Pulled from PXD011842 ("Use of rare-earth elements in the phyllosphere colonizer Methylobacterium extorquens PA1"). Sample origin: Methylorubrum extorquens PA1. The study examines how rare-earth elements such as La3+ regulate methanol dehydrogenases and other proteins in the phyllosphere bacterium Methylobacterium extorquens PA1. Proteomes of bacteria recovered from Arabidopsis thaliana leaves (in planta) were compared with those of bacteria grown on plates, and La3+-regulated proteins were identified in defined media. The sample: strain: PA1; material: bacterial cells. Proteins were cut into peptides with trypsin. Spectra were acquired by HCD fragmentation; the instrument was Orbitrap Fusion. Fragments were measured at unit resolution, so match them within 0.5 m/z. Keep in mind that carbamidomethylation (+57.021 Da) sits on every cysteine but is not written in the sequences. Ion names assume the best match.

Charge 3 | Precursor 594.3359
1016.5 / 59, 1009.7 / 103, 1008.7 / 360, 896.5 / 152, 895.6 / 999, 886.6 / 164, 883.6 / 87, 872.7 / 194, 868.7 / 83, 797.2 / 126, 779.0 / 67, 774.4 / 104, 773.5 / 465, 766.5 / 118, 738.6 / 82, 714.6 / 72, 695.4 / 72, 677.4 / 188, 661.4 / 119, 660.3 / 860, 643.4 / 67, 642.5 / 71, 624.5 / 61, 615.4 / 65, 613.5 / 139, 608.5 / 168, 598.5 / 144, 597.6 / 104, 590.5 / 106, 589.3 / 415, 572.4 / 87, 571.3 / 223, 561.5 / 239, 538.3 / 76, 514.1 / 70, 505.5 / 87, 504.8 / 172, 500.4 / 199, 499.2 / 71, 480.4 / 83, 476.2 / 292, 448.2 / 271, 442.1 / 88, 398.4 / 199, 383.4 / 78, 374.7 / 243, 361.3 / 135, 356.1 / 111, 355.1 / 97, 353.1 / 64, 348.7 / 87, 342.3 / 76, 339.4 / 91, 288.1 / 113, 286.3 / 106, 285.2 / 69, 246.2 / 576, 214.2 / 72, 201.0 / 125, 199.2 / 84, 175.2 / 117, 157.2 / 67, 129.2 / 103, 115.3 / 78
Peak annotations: 129.2 is a1; 157.2 is y1-H2O; 175.2 is y1; 214.2 is b2; 246.2 is y2; 361.3 is y3; 398.4 is b4; 448.2 is b9^2; 476.2 is y4; 504.8 is b10^2; 561.5 is b11^2; 571.3 is y5-H2O; 572.4 is y5-H2O 13C; 589.3 is y5; 608.5 is b6; 642.5 is y6-H2O; 660.3 is y6; 661.4 is y6 13C; 677.4 is b7-H2O; 695.4 is b7; 766.5 is b8; 773.5 is y7; 774.4 is y7 13C; 886.6 is y8; 895.6 is b9; 896.5 is b9 13C; 1008.7 is b10; 1009.7 is b10 13C
Rank 1: RGLAPLSAELIALDDAR
Reliability: 99%
Mods: none
Calculated mass: 1779.9843 Da
Precursor error: +0.9 ppm
Cleavages seen: 13 of 16
Source protein: Serine--tRNA ligase (serS, A9VY49)
Species: Methylorubrum extorquens
Neutral mass: 1779.986 Da
Order not fixed by the main ion series: R1-G2, L3-A4, P5-L6